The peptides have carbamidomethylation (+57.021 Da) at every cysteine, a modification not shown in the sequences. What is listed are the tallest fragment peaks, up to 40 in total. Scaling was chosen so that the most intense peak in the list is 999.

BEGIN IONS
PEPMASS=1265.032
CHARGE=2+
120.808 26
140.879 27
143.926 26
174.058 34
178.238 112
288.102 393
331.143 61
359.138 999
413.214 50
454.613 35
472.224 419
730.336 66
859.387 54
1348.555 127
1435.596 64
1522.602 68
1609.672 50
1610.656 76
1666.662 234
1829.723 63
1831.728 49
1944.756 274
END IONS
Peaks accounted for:
b1: 174.058
b2: 288.102
a3: 331.143
b3: 359.138
y3: 413.214
b4: 472.224
y6: 730.336
y7: 859.387
y12: 1348.555
y13: 1435.596
y14: 1522.602
y15: 1609.672
y16: 1666.662
y17: 1829.723
y18: 1944.756
Best match: (+42.01)-MNALLDYGSSSSGSEEESTEHEK (confident)
PTMs: acetylation on the N-terminus
Calculated monoisotopic mass: 2528.0497 Da
From protein: Uncharacterized protein LOC113504546 (LOC113504546, A0A7E5WPT7)
Protein positions: 1-23
Species: Trichoplusia ni

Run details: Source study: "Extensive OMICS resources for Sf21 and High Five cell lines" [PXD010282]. Species listed for the study: Spodoptera frugiperda and Trichoplusia ni. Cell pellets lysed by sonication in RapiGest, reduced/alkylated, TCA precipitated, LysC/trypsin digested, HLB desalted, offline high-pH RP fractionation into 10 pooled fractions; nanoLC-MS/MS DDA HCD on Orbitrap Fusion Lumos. Recorded for this sample: strain: High Five; material: cells; extract: tryptic peptides, high pH reversed-phase prefractionated; method: MaxQuant Andromeda peak list, HCD FTMS. The digest was prepared with trypsin. Fragment m/z values are singly charged equivalents where a charge could be assigned, and as recorded otherwise.